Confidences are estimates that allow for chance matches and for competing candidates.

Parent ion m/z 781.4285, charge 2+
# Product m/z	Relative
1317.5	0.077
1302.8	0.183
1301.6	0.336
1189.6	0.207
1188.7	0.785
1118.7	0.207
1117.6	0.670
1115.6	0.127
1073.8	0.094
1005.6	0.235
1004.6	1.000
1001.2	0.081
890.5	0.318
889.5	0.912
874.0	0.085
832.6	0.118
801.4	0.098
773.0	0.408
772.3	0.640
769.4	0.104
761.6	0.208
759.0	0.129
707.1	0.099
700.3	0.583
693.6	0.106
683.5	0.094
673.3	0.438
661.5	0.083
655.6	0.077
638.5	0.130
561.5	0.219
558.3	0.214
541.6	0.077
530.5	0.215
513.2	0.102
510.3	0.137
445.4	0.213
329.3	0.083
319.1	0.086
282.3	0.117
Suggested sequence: YPLALDGATVIETAK (confidence 99%)
Theoretical neutral mass: 1560.8399 Da; Matched intensity: 80%; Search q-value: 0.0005; Source protein: Phenylalanine--tRNA ligase beta subunit (pheT, A0A1M5ZK44); Protein's organism: Butyrivibrio fibrisolvens; Measured neutral mass: 1560.842 Da; Order not shown by the fragments: T9-V10, I11-E12, T13-K15
Assignments: y3 (319.1); b4 or y9(2+) (445.4); a5 (530.5); b5-NH3 (541.6); b5 (558.3); y5 (561.5); b6-H2O (655.6); b6 (673.3); y14(2+) (700.3); y7 (761.6); prec-H2O(2+) (772.3); b8 (801.4); y8 (832.6); y9 (889.5); y9+i (890.5); y10 (1004.6); y10+i (1005.6); y11 (1117.6); y11+i (1118.7); y12 (1188.7); y12+i (1189.6); y13 (1301.6); y13+i (1302.8)

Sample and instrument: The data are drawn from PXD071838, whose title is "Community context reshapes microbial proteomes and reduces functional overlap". Seven gut bacterial species were grown in YCFA medium with wheat straw fiber or fructose as single cultures, pairwise cultures and four-member consortia to test how community partners reshape each species' proteome. Cell pellets and culture supernatants were profiled by GeLC-MS/MS or fractionated shotgun proteomics. Proteins were subjected to digestion with trypsin. The technique used to fragment the peptides was CID. MS2 resolution: low (0.5 m/z tolerance).